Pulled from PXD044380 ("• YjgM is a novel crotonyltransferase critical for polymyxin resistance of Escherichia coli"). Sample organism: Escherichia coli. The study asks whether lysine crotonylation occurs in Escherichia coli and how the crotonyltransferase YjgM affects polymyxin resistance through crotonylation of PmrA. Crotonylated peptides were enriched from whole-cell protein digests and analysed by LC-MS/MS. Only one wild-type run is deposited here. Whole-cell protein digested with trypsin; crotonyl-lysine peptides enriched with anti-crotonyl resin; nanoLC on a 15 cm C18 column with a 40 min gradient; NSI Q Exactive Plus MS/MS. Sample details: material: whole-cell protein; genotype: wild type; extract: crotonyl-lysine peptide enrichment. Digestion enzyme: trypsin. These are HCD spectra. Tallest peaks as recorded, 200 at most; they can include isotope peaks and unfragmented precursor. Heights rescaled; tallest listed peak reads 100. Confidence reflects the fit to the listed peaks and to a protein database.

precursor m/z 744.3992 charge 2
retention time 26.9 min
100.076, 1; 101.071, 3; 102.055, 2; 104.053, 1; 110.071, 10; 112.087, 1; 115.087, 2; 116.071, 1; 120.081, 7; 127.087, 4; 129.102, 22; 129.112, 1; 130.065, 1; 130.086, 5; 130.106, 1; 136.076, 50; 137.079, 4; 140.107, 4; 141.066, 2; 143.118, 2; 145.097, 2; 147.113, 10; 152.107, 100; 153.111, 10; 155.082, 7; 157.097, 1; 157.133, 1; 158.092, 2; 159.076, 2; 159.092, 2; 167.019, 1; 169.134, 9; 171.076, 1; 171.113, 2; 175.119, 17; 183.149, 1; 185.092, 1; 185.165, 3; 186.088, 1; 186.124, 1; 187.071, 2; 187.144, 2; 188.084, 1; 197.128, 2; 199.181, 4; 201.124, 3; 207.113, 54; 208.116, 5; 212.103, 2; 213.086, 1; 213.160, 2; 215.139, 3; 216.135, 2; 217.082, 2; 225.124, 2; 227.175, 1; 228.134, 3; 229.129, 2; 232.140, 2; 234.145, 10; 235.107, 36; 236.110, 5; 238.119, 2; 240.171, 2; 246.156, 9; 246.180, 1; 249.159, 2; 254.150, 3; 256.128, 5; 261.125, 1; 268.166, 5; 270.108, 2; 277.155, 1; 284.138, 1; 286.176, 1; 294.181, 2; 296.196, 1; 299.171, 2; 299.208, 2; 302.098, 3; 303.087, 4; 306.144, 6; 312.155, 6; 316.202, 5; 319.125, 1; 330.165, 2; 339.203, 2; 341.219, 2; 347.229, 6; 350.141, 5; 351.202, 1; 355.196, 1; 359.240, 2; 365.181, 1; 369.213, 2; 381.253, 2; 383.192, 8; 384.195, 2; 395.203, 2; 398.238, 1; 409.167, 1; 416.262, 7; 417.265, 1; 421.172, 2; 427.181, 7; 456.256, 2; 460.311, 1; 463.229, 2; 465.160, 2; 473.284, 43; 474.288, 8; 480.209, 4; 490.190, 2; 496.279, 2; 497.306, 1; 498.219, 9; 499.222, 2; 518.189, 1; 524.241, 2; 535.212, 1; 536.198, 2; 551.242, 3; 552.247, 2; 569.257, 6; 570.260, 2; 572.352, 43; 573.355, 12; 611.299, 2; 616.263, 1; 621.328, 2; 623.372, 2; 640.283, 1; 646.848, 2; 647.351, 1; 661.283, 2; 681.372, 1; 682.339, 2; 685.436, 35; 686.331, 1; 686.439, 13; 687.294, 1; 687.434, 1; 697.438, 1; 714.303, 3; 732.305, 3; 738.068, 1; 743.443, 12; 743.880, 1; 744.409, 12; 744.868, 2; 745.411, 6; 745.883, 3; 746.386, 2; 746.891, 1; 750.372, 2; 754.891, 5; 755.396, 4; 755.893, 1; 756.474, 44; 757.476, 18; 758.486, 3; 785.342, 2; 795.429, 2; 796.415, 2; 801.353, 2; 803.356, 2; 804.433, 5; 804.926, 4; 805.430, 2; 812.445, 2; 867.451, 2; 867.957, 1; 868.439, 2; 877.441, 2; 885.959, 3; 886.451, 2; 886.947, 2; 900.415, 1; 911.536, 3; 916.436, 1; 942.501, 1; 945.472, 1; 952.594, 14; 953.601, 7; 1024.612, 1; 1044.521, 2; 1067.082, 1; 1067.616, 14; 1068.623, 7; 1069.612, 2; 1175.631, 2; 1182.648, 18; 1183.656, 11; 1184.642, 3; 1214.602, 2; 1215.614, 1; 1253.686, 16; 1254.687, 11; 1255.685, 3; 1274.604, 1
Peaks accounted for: 175.12 y1 +R; 246.16 y2 +A; 359.24 y3 +I; 416.26 y4 +G; 473.28 y5 +G; 572.35 y6 +V; 685.44 y7 +I; 756.47 y8 +A; 952.59 y9 +K[Crotonyl]; 1067.62 y10 +D; 1182.65 y11 +D; 1253.69 y12 +A; 235.11 b2 +AY; 306.14 b3 +A; 421.17 b4 +D; 536.20 b5 +D; 803.36 b7 +K[Crotonyl]A; 916.44 b8 +I; 158.09 y1-NH3; 229.13 y2-NH3; 456.26 y5-NH3; 518.19 b5-H2O; 714.30 b6-H2O; 785.34 b7-H2O; 207.11 a2; 129.10 int. VG-CO; 143.12 int. GI-CO; 157.10 int. VG; 159.08 int. AD-CO; 171.11 int. GI; 185.17 int. IV-CO; 187.07 int. AD; 213.16 int. IV; 228.13 int. GGI; 240.17 int. K[Crotonyl]A-CO; 268.17 int. K[Crotonyl]A; 299.17 int. GGIA; 302.10 int. ADD; 312.16 int. DK[Crotonyl]; 341.22 int. AIVG; 381.25 int. K[Crotonyl]AI; 383.19 int. DK[Crotonyl]A; 427.18 int. DDK[Crotonyl]; 465.16 int. YADD; 496.28 int. DK[Crotonyl]AI; 498.22 int. ADDK[Crotonyl]; 112.09 immonium R-NH3; 129.11 immonium R; 136.08 immonium Y; 137.08 immonium Y M+1; 208.12 a2 M+1; 236.11 b2 M+1; 384.20 int. DK[Crotonyl]A M+1; 417.27 y4 M+1; 474.29 y5 M+1; 499.22 int. ADDK[Crotonyl] M+1; 573.36 y6 M+1; 686.44 y7 M+1; 757.48 y8 M+1; 953.60 y9 M+1; 1068.62 y10 M+1; 1183.66 y11 M+1; 1254.69 y12 M+1; 1255.69 y12 M+2
Leading candidate: AYADDK[Crotonyl]AIVGGIAR [99%]
Formula: C66H106N18O21; Calculated mass: 1486.7780 Da; Precursor mass error: +3.9 ppm; Explained intensity: 58%; Cleavages seen: 12 of 13; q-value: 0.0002; Protein's organism: Escherichia coli; Order not fixed by the main ion series: A1-Y2